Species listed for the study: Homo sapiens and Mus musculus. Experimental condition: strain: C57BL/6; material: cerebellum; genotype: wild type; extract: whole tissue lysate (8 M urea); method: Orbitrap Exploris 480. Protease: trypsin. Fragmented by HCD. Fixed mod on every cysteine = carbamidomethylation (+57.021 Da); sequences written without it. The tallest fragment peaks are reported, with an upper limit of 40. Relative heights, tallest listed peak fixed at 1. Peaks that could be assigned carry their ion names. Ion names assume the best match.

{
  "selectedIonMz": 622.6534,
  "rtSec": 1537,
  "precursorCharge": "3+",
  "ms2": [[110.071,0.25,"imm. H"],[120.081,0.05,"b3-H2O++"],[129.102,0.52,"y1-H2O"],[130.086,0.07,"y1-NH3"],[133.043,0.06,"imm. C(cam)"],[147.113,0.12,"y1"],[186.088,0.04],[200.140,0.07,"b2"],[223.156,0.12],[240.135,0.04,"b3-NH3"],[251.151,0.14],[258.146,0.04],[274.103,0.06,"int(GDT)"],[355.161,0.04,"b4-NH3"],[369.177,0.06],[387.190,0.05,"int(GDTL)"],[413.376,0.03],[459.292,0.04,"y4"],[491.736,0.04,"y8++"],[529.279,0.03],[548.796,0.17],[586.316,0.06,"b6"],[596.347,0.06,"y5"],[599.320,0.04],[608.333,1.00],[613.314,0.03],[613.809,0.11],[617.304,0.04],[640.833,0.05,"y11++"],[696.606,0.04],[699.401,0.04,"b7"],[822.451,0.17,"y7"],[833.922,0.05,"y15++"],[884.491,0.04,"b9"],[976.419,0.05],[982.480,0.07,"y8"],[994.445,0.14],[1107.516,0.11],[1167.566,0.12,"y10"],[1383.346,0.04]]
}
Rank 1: AKGDTLIGQCPEHLQAK
Est. probability: 0.99
Modifications: only the fixed ones
Formula: C79H132N24O26S
Error: -4.4 ppm
Bond coverage: 8 of 16
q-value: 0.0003
Source protein: Nesprin-1 (Syne1, Q6ZWR6)
Position in protein: 3983-3999
Order taken from the database: A1-K2, G3-L6, G8-Q9, P11-E12, L14-A16